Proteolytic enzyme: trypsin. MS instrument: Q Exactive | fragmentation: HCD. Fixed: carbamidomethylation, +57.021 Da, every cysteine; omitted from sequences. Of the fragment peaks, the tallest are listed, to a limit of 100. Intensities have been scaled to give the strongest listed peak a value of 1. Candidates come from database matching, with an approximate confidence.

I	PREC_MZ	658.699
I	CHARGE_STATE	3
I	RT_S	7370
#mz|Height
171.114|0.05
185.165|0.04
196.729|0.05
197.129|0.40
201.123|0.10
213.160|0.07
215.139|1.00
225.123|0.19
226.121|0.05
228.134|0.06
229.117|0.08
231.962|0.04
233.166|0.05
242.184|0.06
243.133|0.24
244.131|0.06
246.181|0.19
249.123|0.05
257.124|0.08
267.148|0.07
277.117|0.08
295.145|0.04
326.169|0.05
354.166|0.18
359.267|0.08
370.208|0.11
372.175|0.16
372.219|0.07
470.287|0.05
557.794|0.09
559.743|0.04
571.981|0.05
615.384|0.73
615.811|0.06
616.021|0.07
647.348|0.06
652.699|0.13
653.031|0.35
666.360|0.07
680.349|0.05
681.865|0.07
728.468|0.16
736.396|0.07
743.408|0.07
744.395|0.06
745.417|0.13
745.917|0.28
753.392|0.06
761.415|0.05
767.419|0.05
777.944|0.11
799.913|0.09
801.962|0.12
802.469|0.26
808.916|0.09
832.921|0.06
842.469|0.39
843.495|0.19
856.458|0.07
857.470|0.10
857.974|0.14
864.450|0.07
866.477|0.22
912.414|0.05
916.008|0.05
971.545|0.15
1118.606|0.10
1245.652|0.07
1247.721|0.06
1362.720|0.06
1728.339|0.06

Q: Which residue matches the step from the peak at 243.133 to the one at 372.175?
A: A residue mass of 129.043, that of glutamate (E), matches the observed gap of 129.042.

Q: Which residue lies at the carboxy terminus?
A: Lysine, written K.

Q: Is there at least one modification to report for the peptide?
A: Negative.

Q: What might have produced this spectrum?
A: EIELKDKFENIGAQLVK (0.99)

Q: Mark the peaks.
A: 246.18 (y2+); 359.27 (y3+); 615.38 (y6+); 728.47 (y7+); 971.55 (y9+); 1118.61 (y10+); 745.42 (y13++); 801.96 (y14++); 866.48 (y15++); 243.13 (b2+); 372.18 (b3+); 680.35 (b11++); 744.40 (b13++); 857.47 (y15-H2O++); 857.97 (y15-NH3++); 225.12 (b2-H2O+); 354.17 (b3-H2O+); 557.79 (b9-H2O++); 799.91 (b14-NH3++); 856.46 (b15-NH3++); 215.14 (a2+); 652.70 (prec-H2O+++); 653.03 (prec-NH3+++); 171.11 (internal IG); 185.17 (internal LV-CO); 213.16 (internal LV); 228.13 (internal NI); 242.18 (internal LK); 249.12 (internal FE-CO); 257.12 (internal GAQ); 277.12 (internal FE); 370.21 (internal IGAQ)

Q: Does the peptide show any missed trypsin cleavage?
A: Yes, 2: after K5 and K7.

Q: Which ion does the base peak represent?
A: Identity of m/z 215.139: a2+ - the first 2 residues (EI), charge 1+, minus CO.